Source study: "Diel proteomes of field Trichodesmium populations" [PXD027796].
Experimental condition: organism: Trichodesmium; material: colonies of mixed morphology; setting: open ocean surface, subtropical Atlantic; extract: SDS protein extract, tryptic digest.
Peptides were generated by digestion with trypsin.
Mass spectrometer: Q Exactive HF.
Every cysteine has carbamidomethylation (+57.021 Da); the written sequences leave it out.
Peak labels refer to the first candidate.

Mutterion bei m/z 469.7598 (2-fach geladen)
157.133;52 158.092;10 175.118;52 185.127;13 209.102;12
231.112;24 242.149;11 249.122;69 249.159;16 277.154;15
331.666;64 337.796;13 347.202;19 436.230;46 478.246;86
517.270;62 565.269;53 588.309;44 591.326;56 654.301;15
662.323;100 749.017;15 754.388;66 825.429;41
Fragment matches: 478.246 is y4, 754.388 is y6, 591.326 is y5, 175.118 is y1, 157.133 is a2, 825.429 is y7, 231.112 is y4-17^2, 347.202 is y3, 249.159 is YL-28 internal, 277.154 is YL internal, 185.127 is b2, 158.092 is y1-17
Top hit: LAYLMATR
ID confidence: confident, 99%
Alternative assignments: none
Molecular formula: C42H71N11O11S | Calculated mass: 937.5055 Da | Intensity explained: 47% | Bonds covered: 6 of 7 | Precursor neutral mass: 937.505 Da